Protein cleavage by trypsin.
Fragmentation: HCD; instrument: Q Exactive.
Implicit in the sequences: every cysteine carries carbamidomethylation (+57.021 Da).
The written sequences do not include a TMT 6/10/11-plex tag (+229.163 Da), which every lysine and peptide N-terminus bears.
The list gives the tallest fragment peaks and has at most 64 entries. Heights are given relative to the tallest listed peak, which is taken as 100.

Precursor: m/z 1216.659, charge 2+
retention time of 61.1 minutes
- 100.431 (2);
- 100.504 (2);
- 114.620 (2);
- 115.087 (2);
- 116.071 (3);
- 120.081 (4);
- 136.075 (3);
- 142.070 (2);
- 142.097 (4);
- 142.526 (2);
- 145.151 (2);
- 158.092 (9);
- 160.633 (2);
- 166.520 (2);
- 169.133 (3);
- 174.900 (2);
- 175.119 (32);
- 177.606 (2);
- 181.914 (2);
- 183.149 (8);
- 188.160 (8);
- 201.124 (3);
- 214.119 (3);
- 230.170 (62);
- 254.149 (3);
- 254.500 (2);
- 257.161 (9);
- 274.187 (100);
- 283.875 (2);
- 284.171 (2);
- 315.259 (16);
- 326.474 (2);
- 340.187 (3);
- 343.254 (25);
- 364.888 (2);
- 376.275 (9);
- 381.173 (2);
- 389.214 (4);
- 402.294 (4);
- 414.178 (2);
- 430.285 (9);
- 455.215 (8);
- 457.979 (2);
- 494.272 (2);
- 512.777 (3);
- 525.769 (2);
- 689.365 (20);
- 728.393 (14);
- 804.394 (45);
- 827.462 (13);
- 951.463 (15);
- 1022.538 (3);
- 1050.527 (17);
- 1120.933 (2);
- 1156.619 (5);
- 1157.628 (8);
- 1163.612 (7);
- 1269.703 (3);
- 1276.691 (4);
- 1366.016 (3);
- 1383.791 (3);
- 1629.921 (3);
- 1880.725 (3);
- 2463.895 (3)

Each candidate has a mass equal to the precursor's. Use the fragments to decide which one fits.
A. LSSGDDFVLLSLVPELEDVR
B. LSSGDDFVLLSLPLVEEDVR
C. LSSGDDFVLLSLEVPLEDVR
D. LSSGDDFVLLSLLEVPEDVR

It's C: LSSGDDFVLLSLEVPLEDVR.

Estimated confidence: confident, 99%
Annotated peaks:
mz,ion
175.119,y1 +R
274.187,y2 +V
389.214,y3 +D
728.393,y6 +PLE
827.462,y7 +V
1156.619,y10 +SLE
1269.703,y11 +L
343.254,b1 +L
430.285,b2 +S
689.365,b5 +SGD
804.394,b6 +D
951.463,b7 +F
1050.527,b8 +V
1163.612,b9 +L
1276.691,b10 +L
158.092,y1-NH3
257.161,y2-NH3
315.259,a1
402.294,a2
1022.538,a8
201.124,int. LS
340.187,int. PLE
455.215,int. PLED
120.081,F immonium
230.170,cleaved tag